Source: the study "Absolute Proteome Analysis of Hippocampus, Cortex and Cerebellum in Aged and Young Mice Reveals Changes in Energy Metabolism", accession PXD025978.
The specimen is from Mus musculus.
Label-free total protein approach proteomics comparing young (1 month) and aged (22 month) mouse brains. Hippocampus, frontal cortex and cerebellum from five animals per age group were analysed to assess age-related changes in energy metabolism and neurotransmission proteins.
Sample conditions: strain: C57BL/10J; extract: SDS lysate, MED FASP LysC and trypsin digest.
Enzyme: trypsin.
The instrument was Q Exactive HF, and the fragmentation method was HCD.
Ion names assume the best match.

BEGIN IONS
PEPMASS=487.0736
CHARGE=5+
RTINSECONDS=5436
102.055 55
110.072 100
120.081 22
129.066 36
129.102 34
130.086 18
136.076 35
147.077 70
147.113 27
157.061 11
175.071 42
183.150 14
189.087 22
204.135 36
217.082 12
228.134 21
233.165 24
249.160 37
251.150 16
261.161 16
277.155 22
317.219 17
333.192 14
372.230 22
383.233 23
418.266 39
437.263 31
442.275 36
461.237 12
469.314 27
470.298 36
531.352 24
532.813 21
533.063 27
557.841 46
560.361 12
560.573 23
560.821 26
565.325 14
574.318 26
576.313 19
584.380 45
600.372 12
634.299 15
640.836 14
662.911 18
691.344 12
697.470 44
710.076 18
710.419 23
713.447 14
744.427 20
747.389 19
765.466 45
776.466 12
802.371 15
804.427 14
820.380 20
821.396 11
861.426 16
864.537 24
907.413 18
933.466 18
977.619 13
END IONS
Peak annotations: y1 147.11, y2 204.14, y3 317.22, y4 418.27, y5 531.35, y7 765.47, y7^2 383.23, y8 864.54, y9 977.62, y10^2 557.84, y10^3 372.23, y12^2 662.91, y12^3 442.28, y18^3 710.08, b2 175.07, y1-H2O 129.10, y1-NH3 130.09, b2-H2O 157.06, a2 147.08, internal SE-CO 189.09, internal SE 217.08, internal IH 251.15, internal PIHIV 560.36, E immonium 102.06, H immonium 110.07, Y immonium 136.08
Suggested sequence: SSEYERIEIPIHIVPHITIGK, secure, 99%
Monoisotopic mass: 2430.3271 Da | Precursor error: +1.9 ppm | Share of listed intensity explained: 50% | Bond coverage: 12 of 20 | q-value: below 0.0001 | Species: Mus musculus | Neutral mass: 2430.332 Da